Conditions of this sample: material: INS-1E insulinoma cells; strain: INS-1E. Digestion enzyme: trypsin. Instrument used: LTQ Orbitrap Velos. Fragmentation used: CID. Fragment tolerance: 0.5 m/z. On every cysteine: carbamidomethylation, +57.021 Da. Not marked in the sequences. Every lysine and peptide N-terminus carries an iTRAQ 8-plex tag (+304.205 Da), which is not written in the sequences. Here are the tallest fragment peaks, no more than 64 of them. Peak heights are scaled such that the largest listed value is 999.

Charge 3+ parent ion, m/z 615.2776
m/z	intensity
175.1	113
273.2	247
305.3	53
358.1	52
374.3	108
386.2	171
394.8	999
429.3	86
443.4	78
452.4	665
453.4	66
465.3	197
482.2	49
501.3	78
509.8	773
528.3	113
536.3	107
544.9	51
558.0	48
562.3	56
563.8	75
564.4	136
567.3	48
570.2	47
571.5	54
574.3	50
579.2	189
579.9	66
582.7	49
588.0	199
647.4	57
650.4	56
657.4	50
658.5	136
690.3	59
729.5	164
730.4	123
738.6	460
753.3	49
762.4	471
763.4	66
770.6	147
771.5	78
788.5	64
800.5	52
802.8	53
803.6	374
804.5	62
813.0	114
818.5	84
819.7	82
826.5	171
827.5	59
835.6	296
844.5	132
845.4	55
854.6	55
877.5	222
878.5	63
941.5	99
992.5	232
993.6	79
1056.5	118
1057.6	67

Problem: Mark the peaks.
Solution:
* 175.1 = y1
* 273.2 = y2-NH3 or y4++
* 394.8 = y6++
* 429.3 = y3-NH3
* 452.4 = y7++
* 465.3 = b1
* 509.8 = y8++
* 528.3 = y4-NH3
* 536.3 = a2
* 564.4 = b2
* 567.3 = y9++
* 650.4 = b8++
* 657.4 = y5-NH3
* 690.3 = y11++
* 788.5 = y6
* 826.5 = b4
* 827.5 = b4 iso1
* 835.6 = b11++
* 941.5 = b5
* 1056.5 = b6
* 1057.6 = b6 iso1

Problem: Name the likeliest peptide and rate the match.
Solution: CVM(ox)DDDNEVRDR, high, 99%